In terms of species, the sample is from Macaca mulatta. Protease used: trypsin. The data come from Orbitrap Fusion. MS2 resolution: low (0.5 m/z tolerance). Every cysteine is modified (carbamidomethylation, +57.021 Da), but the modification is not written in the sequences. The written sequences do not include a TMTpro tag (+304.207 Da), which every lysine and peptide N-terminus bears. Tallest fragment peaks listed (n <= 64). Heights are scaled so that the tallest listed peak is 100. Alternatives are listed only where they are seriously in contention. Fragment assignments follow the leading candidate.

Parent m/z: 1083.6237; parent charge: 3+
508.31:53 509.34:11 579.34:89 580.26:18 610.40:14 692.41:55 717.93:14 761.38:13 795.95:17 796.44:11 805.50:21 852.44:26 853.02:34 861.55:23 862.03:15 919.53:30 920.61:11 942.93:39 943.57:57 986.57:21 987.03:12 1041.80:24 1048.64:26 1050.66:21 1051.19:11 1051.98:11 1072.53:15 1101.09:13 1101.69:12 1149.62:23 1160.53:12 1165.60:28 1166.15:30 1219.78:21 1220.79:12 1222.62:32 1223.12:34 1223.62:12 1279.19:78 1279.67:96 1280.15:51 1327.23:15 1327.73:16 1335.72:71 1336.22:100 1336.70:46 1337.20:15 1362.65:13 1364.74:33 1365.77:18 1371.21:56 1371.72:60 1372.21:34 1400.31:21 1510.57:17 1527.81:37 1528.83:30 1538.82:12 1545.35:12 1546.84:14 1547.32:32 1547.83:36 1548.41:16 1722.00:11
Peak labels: 508.31 = y2 +GK; 579.34 = y3 +A; 692.41 = y4 +I; 805.50 = y5 +L; 919.53 = y6 +N; 1048.64 = y7 +E; 1149.62 = y8 +T; 1364.74 = y10 +SQ; 1527.81 = y11 +Y; 1219.78 = b6; 610.40 = b6²⁺; 717.93 = b8²⁺ +SQ; 761.38 = b9²⁺ +S; 1722.00 = b11 +SI; 861.55 = b11²⁺; 942.93 = b12²⁺ +Y; 986.57 = b13²⁺ +S; 1050.66 = b14²⁺ +Q; 1101.09 = b15²⁺ +T; 1165.60 = b16²⁺ +E; 1223.12 = b17²⁺ +N; 1279.67 = b18²⁺ +L; 1336.22 = b19²⁺ +I; 1371.72 = b20²⁺ +A; 852.44 = b11-H2O²⁺; 1041.80 = b14-H2O²⁺; 1327.23 = b19-NH3²⁺ or b19-H2O²⁺; 509.34 = y2 iso1; 580.26 = y3 iso1; 920.61 = y6 iso1; 1220.79 = b6 iso1; 1365.77 = y10 iso1; 1528.83 = y11 iso1
Rank 1: GVQKVVSQSSIYSQTENLIAGK - 99%
Calculated mass: 3247.8598 Da; Error: -3.2 ppm; Residues the ladder does not order: G1-V6, S7-Q8, S10-I11, G21-K22